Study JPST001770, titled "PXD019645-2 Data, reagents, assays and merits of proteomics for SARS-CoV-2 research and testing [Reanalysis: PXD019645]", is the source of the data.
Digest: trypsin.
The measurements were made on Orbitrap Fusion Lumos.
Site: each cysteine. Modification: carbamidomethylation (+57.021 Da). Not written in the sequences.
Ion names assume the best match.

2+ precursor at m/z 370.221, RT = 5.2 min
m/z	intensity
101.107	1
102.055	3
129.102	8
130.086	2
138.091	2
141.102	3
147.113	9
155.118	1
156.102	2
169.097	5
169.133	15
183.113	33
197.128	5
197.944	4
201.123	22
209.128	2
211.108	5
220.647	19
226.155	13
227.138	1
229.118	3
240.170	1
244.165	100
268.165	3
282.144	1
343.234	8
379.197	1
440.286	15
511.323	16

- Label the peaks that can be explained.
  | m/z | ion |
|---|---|
| 101.107 | imm(K) |
| 102.055 | a1 |
| 129.102 | y1-H2O |
| 130.086 | y1-NH3 |
| 141.102 | internal AP-CO |
| 147.113 | y1 |
| 169.097 | internal AP |
| 169.133 | internal PV-CO |
| 197.128 | internal PV |
| 201.123 | a2 |
| 211.108 | b2-H2O |
| 220.647 | y4^2 |
| 226.155 | y2-H2O |
| 227.138 | y2-NH3 |
| 229.118 | b2 |
| 244.165 | y2 |
| 268.165 | internal VAP |
| 282.144 | b3-H2O |
| 343.234 | y3 |
| 379.197 | b4-H2O |
| 440.286 | y4 |
| 511.323 | y5 |

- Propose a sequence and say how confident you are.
  EVAPVPK
Probability correct: 0.99

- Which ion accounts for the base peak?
  The signal at m/z 244.165 corresponds to y2, namely the last 2 residues (PK), charge 1+.

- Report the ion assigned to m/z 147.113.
  m/z 147.113 is due to y1, that is, the last residue (K), charge 1+.